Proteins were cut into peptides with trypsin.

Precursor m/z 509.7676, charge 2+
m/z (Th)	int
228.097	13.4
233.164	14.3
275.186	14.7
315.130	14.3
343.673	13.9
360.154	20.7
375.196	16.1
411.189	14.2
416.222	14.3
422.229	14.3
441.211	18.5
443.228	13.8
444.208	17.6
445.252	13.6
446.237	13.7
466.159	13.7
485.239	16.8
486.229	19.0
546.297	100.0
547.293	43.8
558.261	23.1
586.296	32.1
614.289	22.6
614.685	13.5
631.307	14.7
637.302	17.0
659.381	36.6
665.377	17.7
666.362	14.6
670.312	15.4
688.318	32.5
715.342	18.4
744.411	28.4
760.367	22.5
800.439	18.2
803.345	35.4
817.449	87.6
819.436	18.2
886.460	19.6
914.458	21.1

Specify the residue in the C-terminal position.
Arginine (R)

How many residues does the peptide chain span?
10 residues long.

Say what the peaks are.
m/z 360.154: b4
m/z 445.252: y4
m/z 546.297: y5
m/z 659.381: y6
m/z 670.312: b7-H2O
m/z 688.318: b7
m/z 817.449: y8
m/z 886.460: y9-H2O

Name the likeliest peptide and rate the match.
NSGTLTNGVR
Probability correct: 99%
Other contenders: none

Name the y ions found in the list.
y4, y5, y6 and y8.

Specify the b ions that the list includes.
b4 and b7.